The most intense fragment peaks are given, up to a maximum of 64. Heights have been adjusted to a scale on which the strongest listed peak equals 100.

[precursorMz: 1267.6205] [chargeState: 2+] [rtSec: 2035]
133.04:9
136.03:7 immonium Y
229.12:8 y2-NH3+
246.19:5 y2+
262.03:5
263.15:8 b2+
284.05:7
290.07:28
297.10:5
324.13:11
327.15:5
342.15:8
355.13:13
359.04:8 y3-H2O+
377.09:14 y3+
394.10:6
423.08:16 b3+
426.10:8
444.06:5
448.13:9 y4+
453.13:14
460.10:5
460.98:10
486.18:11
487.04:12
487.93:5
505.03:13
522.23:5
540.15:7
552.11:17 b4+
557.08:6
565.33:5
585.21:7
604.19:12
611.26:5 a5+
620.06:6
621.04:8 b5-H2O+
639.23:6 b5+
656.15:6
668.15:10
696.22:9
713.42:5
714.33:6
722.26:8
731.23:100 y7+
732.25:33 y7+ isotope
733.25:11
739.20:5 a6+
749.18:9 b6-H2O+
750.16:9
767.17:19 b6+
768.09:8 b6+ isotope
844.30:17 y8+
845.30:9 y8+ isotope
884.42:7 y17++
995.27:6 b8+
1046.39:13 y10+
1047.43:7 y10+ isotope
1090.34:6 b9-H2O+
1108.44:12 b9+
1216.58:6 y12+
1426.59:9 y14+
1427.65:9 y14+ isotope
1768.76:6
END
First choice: VYC[Carbamidomethyl]ESQPMLPLGLSDIPGEAMVK [99%]
Formula: C111H180N26O35S3; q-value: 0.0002; Neutral mass: 2533.226 Da

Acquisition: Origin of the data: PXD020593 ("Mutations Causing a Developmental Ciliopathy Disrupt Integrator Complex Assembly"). The study's record names Drosophila melanogaster and Homo sapiens. Cleaved with trypsin. The peptides were measured on Orbitrap Fusion. MS2 resolution: low (0.5 m/z tolerance).